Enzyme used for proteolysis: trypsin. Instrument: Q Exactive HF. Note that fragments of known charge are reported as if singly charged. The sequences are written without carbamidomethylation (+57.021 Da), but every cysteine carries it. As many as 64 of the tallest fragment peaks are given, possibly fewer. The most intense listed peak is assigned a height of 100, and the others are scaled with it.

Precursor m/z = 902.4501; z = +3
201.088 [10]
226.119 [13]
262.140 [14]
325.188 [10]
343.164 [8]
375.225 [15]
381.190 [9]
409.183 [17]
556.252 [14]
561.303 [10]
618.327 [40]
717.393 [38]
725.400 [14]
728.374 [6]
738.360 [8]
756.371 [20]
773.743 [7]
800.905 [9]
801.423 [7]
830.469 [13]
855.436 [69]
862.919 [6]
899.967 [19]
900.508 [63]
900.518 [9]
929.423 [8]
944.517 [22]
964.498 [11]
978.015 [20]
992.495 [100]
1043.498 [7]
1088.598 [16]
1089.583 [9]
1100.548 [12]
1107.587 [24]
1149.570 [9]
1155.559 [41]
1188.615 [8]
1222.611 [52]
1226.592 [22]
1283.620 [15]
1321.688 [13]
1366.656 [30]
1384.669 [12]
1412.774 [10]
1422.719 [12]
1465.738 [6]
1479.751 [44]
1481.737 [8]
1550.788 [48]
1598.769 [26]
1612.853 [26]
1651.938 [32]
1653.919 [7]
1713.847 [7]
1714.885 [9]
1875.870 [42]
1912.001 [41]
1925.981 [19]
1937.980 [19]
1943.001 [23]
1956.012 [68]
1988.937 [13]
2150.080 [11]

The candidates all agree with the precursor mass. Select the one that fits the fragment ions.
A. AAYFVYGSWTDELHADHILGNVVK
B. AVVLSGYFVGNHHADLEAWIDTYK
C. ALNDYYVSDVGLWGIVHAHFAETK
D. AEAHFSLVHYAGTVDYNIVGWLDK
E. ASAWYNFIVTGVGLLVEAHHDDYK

Candidate D. b and y ions that find a matching peak: 0 for A, 2 for B, 0 for C, 28 for D and 3 for E.

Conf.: near certain
Peak identities: 262.140 [y2]; 375.225 [y3]; 561.303 [y4]; 618.327 [y5]; 717.393 [y6]; 830.469 [y7]; 944.517 [y8]; 1107.587 [y9]; 1222.611 [y10]; 1321.688 [y11]; 1422.719 [y12]; 1479.751 [y13]; 1550.788 [y14]; 1713.847 [y15]; 2150.080 [y19]; 201.088 [b2]; 409.183 [b4]; 556.252 [b5]; 756.371 [b7]; 855.436 [b8]; 992.495 [b9]; 1155.559 [b10]; 1226.592 [b11]; 1283.620 [b12]; 1384.669 [b13]; 1598.769 [b15]; 1875.870 [b17]; 1988.937 [b18]; 1089.583 [y9-H2O]; 738.360 [b7-H2O]; 1366.656 [b13-H2O]; 1465.738 [b14-H2O]; 929.423 [b17-H2O²⁺]; 381.190 [a4]; 728.374 [a7]; 964.498 [a9]